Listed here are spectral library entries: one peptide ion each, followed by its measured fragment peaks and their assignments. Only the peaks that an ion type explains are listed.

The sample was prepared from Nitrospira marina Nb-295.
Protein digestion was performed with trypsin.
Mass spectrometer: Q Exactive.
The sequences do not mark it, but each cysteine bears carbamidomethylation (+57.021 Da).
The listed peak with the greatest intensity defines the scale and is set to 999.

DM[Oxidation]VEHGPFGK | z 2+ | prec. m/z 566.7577
186.124 | 183 "y2-H2O+"
199.070 | 268 "b2-CH4SO+"
204.134 | 800 "y2+"
263.068 | 919 "b2+"
362.139 | 165 "b3+"
505.279 | 999 "y5+"
642.336 | 695 "y6+"
771.371 | 240 "y7+"
870.444 | 402 "y8+"
Confidence: almost certain

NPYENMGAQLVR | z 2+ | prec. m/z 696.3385
175.118 | 374 "y1+"
184.107 | 232 "a2+"
185.164 | 27 "int. LV-CO"
195.076 | 226 "b2-NH3+"
212.102 | 227 "b2+"
213.159 | 24 "int. LV"
233.127 | 318 "int. PY-CO"
242.147 | 26 "int. QL"
244.092 | 31 "int. EN"
257.159 | 31 "y2-NH3+"
261.121 | 187 "int. PY"
265.117 | 52 "int. YE-CO"
274.186 | 113 "y2+"
293.111 | 84 "int. YE"
357.157 | 251 "b3-H2O+"
358.137 | 379 "b3-NH3+"
375.164 | 265 "b3+"
387.272 | 117 "y3+"
390.165 | 157 "int. PYE"
407.156 | 86 "int. YEN"
487.182 | 50 "b4-NH3+"
504.206 | 144 "b4+"
515.328 | 124 "y4+"
586.363 | 125 "y5+"
601.223 | 103 "b5-NH3+"
639.317 | 33 "y11++"
643.386 | 973 "y6+"
774.427 | 473 "y7+"
871.437 | 51 "y8-NH3+"
888.468 | 937 "y8+"
999.501 | 233 "y9-H2O+"
1000.490 | 253 "y9-NH3+"
1017.511 | 999 "y9+"
1180.569 | 514 "y10+"
Confidence: almost certain

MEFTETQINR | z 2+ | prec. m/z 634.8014
158.091 | 15 "y1-NH3+"
175.118 | 323 "y1+"
221.127 | 137 "int. FT-CO"
230.113 | 19 "int. TQ"
231.113 | 74 "int. FT-H2O"
233.094 | 958 "a2+"
243.080 | 23 "b2-H2O+"
249.122 | 222 "int. FT"
259.107 | 32 "int. EF-H2O"
261.089 | 913 "b2+"
277.116 | 38 "int. EF"
360.155 | 119 "int. EFT-H2O"
378.164 | 32 "int. EFT"
408.157 | 137 "b3+"
491.194 | 24 "b4-H2O+"
631.349 | 733 "y5+"
742.385 | 39 "y6-H2O+"
760.392 | 579 "y6+"
843.427 | 91 "y7-H2O+"
844.413 | 39 "y7-NH3+"
861.439 | 912 "y7+"
990.493 | 93 "y8-H2O+"
1008.507 | 999 "y8+"
1119.547 | 38 "y9-H2O+"
1137.550 | 186 "y9+"
Confidence: almost certain

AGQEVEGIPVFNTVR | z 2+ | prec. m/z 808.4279
175.119 | 89 "y1+"
186.087 | 85 "int. GQ"
197.128 | 14 "int. PV"
201.123 | 14 "int. TV"
240.098 | 15 "b3-NH3+"
257.124 | 184 "b3+"
258.107 | 72 "int. QE"
286.140 | 12 "int. VEG"
315.129 | 56 "int. GQE"
339.165 | 13 "int. QEV-H2O"
357.176 | 47 "int. QEV"
358.170 | 37 "a4+"
368.155 | 40 "b4-H2O+"
369.138 | 48 "b4-NH3+"
375.233 | 30 "y3+"
386.165 | 169 "b4+"
414.199 | 12 "int. GQEV"
468.208 | 29 "b5-NH3+"
485.233 | 51 "b5+"
489.275 | 28 "y4+"
636.344 | 44 "y5+"
653.285 | 12 "b7-H2O+"
671.302 | 29 "b7+"
784.382 | 25 "b8+"
815.444 | 36 "y7-NH3+"
832.466 | 999 "y7+"
945.545 | 60 "y8+"
1002.572 | 335 "y9+"
1113.599 | 14 "y10-H2O+"
1114.595 | 25 "y10-NH3+"
1131.615 | 435 "y10+"
1230.678 | 175 "y11+"
1341.714 | 12 "y12-H2O+"
1359.707 | 74 "y12+"
Confidence: almost certain

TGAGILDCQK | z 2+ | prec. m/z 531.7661
159.076 | 999 "b2+"
186.086 | 57 "int. GAG"
212.102 | 89 "b3-H2O+"
230.113 | 177 "b3+"
242.148 | 50 "int. AGI"
258.144 | 83 "y2-NH3+"
269.123 | 71 "b4-H2O+"
275.170 | 53 "y2+"
276.067 | 51 "int. DC"
287.133 | 335 "b4+"
382.211 | 65 "b5-H2O+"
435.201 | 387 "y3+"
550.229 | 456 "y4+"
663.312 | 818 "y5+"
776.397 | 96 "y6+"
833.419 | 512 "y7+"
904.457 | 255 "y8+"
961.466 | 85 "y9+"
Confidence: almost certain